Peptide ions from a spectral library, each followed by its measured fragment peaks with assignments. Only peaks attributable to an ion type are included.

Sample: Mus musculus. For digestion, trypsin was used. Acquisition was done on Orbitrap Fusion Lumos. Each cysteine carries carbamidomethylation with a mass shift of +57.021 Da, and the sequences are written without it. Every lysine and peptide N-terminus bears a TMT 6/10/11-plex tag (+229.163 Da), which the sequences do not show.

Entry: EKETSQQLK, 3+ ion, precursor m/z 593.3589
230.170 999 intact tag
331.217 132 a1
359.213 191 b1
376.275 637 y1
473.784 208 b4 2+
489.359 421 y2
587.355 172 p-H2O 3+
617.418 303 y3
710.432 186 y8 2+
745.476 109 y4
817.518 203 a3
832.509 190 y5
845.512 436 b3
933.557 155 y6
1005.598 249 a5
1033.592 217 b5
1133.656 340 a6
1161.651 544 b6
1261.714 364 a7
1289.709 685 b7
1402.794 235 b8
Reliability: 0.99

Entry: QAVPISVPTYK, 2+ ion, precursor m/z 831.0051
183.148 58 PI-CO internal
211.143 55 PI internal
230.170 571 intact tag
280.165 78 PIS-H2O internal
298.176 97 PIS internal
330.233 105 a1
358.228 393 b1
376.275 215 y1
397.243 36 VPIS internal
401.270 140 a2
429.265 921 b2
500.338 252 a3
511.308 40 b3-NH3
528.333 727 b3
539.339 128 y2
737.438 999 y4
738.470 90 b5
825.503 82 b6
836.505 68 y5
923.539 127 y6
924.569 56 b7
1133.676 372 y8
Reliability: 0.99

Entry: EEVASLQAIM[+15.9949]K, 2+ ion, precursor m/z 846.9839
230.170 492 intact tag
331.217 95 a1
376.276 189 y1
459.313 254 y2-CH4SO
460.260 60 a2
488.255 311 b2
559.329 105 a3
572.395 61 y3-CH4SO
587.323 210 b3
643.433 122 y4-CH4SO
658.360 165 b4
745.392 196 b5
771.491 79 y5-CH4SO
814.984 999 p-CH4SO 2+
830.476 62 a6
840.468 56 b6-H2O
858.476 107 b6
884.576 60 y6-CH4SO
971.610 91 y7-CH4SO
986.534 230 b7
1035.609 66 y7
1042.647 118 y8-CH4SO
1057.573 230 b8
1141.706 79 y9-CH4SO
1142.656 105 a9
1170.657 152 b9
Reliability: 0.99

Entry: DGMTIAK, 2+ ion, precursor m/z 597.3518
230.170 999 intact tag
345.197 422 b1
374.223 50 a2
376.276 511 y1
402.219 166 b2
505.264 206 a3
533.260 283 b3
560.397 214 y3
588.347 139 p-H2O 2+
606.312 141 a4
616.297 82 b4-H2O
634.307 496 b4
661.445 270 y4
719.398 116 a5
729.380 100 b5-H2O
747.391 418 b5
792.486 112 y5
818.429 251 b6
849.507 377 y6
Reliability: 0.99